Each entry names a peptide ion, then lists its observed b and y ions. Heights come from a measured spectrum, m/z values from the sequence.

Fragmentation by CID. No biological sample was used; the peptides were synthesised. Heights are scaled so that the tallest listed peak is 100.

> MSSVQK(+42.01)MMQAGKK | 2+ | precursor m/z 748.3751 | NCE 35
219.080 3 b2
275.208 4 y2
306.112 5 b3
332.229 13 y3
397.207 1 y7²⁺
403.266 24 y4
405.180 7 b4
482.259 4 y8²⁺
531.325 23 y5
533.239 9 b5
546.289 15 y9²⁺
547.246 2 b9²⁺
595.823 43 y10²⁺
611.275 2 b11²⁺
639.339 84 y11²⁺
662.365 60 y6
675.322 7 b12²⁺
682.855 45 y12²⁺
703.344 20 b6
793.406 97 y7
834.385 17 b7
963.511 100 y8
965.425 15 b8
1091.570 92 y9
1093.484 19 b9
1164.521 24 b10
1190.638 13 y10
1221.542 11 b11
1277.670 9 y11
1349.637 12 b12
1364.703 3 y12

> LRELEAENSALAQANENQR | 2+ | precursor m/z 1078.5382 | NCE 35
399.235 12 b3
417.220 32 y3
512.319 17 b4
521.762 2 b9²⁺
522.265 2 y9²⁺
546.263 12 y4
557.784 5 y10²⁺
613.822 22 b11²⁺
641.362 76 b5
660.306 17 y5
712.399 20 b6
713.370 10 b13²⁺
731.343 34 y6
841.441 88 b7
859.402 34 y7
870.432 5 b16²⁺
879.424 5 y16²⁺
930.439 61 y8
955.484 24 b8
1021.996 2 y18²⁺
1042.516 17 b9
1043.523 49 y9
1113.553 24 b10
1114.560 44 y10
1201.592 32 y11
1226.638 46 b11
1297.675 41 b12
1315.635 100 y12
1425.733 29 b13
1444.677 22 y13
1496.770 17 b14
1515.715 88 y14
1610.813 15 b15
1644.757 10 y15
1739.856 37 b16
1757.841 20 y16
1853.899 10 b17
1886.884 12 y17
1981.957 12 b18

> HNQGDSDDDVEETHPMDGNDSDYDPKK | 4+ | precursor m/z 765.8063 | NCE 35
244.147 2 y4²⁺
252.109 5 b2
255.797 1 y6³⁺
275.208 2 y2
276.612 1 b5²⁺
284.808 2 y7³⁺
323.150 2 y8³⁺
325.679 7 y5²⁺
372.261 44 y3
377.641 2 b7²⁺
380.168 5 b3
383.193 4 y6²⁺
426.709 16 y7²⁺
435.155 2 b8²⁺
437.189 5 b4
462.194 2 y12³⁺
484.222 9 y8²⁺
487.287 7 y4
492.668 5 b9²⁺
494.545 2 y13³⁺
527.201 3 b14³⁺
540.232 4 y14³⁺
541.243 4 y9²⁺
542.202 11 b10²⁺
552.216 22 b5
559.552 2 b15³⁺
569.754 23 y10²⁺
573.914 8 y15³⁺
603.232 4 b16³⁺
606.724 4 b11²⁺
616.928 3 y16³⁺
627.268 4 y11²⁺
639.248 10 b6
641.575 3 b17³⁺
650.351 28 y5
660.582 8 b18³⁺
671.245 16 b12²⁺
692.788 29 y12²⁺
698.596 10 b19³⁺
721.769 7 b13²⁺
731.308 14 y19³⁺
736.938 14 b20³⁺
741.314 24 y13²⁺
754.275 37 b7
790.298 12 b14²⁺
804.291 4 b22³⁺
807.992 3 y21³⁺
809.844 10 y14²⁺
837.003 9 y22³⁺
838.825 5 b15²⁺
852.410 28 y7
858.646 2 b23³⁺
860.368 11 y15²⁺
869.302 17 b8
875.345 5 y23³⁺
894.352 10 y24³⁺
896.988 7 b24³⁺
904.345 26 b16²⁺
924.889 18 y16²⁺
929.339 3 b25³⁺
937.039 8 y25³⁺
961.858 34 b17²⁺
967.437 17 y8
972.037 21 b26³⁺
975.053 24 y26³⁺
984.329 78 b9
989.410 100 y17²⁺
990.369 49 b18²⁺
1038.944 15 y18²⁺
1047.391 22 b19²⁺
1083.397 21 b10
1096.458 22 y19²⁺
1104.904 34 b20²⁺
1138.501 5 y10
1148.420 4 b21²⁺
1153.971 6 y20²⁺
1205.933 28 b22²⁺
1211.485 2 y21²⁺
1212.440 6 b11
1253.528 1 y11
1255.001 2 y22²⁺
1287.465 3 b23²⁺
1312.514 2 y23²⁺
1341.025 1 y24²⁺
1341.483 6 b12
1344.979 16 b24²⁺
1384.568 4 y12
1442.530 2 b13
1481.621 3 y13
1579.589 2 b14

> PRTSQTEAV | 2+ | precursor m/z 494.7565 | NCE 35
189.123 11 y2
254.161 5 b2
318.166 2 y3
336.177 2 b6²⁺
400.698 29 b7²⁺
419.214 4 y4
436.217 100 b8²⁺
442.241 2 b4
547.272 1 y5
570.299 14 b5
671.347 8 b6
735.352 1 y7
800.390 30 b7
871.427 14 b8

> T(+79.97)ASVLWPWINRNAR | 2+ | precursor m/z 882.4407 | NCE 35
513.783 12 y8²⁺
552.243 1 b5
606.823 18 y9²⁺
630.343 2 y5
663.365 16 y10²⁺
712.899 17 y11²⁺
738.322 3 b6
743.427 2 y6
756.415 41 y12²⁺
791.934 100 y13²⁺
795.385 3 b13²⁺
835.375 10 b7
929.506 1 y7
1026.559 6 y8
1212.638 1 y9
1589.762 1 b13

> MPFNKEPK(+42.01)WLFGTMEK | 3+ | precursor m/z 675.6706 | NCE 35
229.101 2 b2
276.155 3 y2
356.670 1 y6²⁺
376.169 5 b3
407.196 12 y3
413.212 2 y7²⁺
490.212 3 b4
506.252 3 y8²⁺
508.244 25 y4
565.265 24 y5
591.305 5 y9²⁺
600.797 25 b9²⁺
618.307 5 b5
639.831 13 y10²⁺
657.339 45 b10²⁺
712.333 43 y6
730.873 6 b11²⁺
747.349 6 b6
759.384 3 b12²⁺
768.400 8 y12²⁺
809.908 2 b13²⁺
825.417 46 y7
844.402 1 b7
875.428 3 b14²⁺
898.956 64 y14²⁺
939.950 7 b15²⁺
947.482 100 y15²⁺
1011.497 23 y8
1014.508 5 b8
1278.655 4 y10
1407.698 2 y11

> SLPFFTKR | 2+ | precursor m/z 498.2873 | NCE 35
175.119 1 y1
201.123 2 b2
398.229 100 y6²⁺
404.262 1 y3
454.771 1 y7²⁺
551.330 6 y4
698.398 3 y5
795.451 12 y6

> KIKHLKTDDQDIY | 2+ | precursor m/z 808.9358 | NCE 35
295.165 1 y2
370.281 3 b3
507.340 2 b4
538.251 4 y4
540.314 2 b9²⁺
604.343 4 b10²⁺
620.424 5 b5
624.299 3 y10²⁺
653.278 12 y5
661.857 20 b11²⁺
688.346 5 y11²⁺
718.399 100 b12²⁺
744.888 8 y12²⁺
748.519 6 b6
768.305 7 y6
849.567 5 b7
964.594 9 b8
997.447 4 y8
1079.621 10 b9
1110.531 2 y9
1207.679 1 b10
1247.590 6 y10
1322.706 3 b11
1488.769 2 y12

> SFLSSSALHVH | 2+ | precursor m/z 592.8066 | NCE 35
235.108 42 b2
255.145 8 y2
348.192 22 b3
375.698 5 y7²⁺
392.204 27 y3
419.214 12 y8²⁺
435.224 12 b4
475.756 80 y9²⁺
505.288 26 y4
515.272 3 b10²⁺
522.256 3 b5
549.291 10 y10²⁺
576.325 24 y5
609.288 2 b6
663.357 39 y6
680.325 4 b7
750.389 49 y7
793.409 6 b8
837.421 100 y8
930.468 10 b9
950.505 33 y9
1029.536 20 b10